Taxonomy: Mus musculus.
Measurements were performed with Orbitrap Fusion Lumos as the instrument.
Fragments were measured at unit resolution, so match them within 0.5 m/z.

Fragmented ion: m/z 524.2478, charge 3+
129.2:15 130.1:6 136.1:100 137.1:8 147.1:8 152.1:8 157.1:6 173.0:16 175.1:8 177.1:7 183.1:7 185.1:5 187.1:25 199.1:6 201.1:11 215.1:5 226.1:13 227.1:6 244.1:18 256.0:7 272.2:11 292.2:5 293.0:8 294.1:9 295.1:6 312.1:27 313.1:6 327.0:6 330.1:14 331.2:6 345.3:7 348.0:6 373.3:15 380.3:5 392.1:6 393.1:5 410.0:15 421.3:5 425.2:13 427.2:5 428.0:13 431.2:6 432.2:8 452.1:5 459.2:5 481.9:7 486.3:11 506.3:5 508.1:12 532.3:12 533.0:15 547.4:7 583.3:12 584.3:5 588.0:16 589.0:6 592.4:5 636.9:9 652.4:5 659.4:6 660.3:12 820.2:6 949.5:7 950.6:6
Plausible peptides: {"LSPKS[Phospho]DIS[Phospho]PLTPR": "65%", "LS[Phospho]PKSDIS[Phospho]PLTPR": "30%"}
From protein: Microtubule-associated protein 1B (Map1b, P14873)
What each peak is, assuming the first: 175.1 y1 +R, 272.2 y2 +P, 373.3 y3 +T, 187.1 y3^2+, 486.3 y4 +L, 244.1 y4^2+, 583.3 y5 +P, 292.2 y5^2+, 432.2 y7^2+ +IS[Phospho], 201.1 b2 +LS, 157.1 y1-18, 652.4 y6-98, 636.9 y11-98^2+, 183.1 b2-18, 173.0 a2, 425.2 y10^3+ or y11-98^3+, 584.3 y5 13C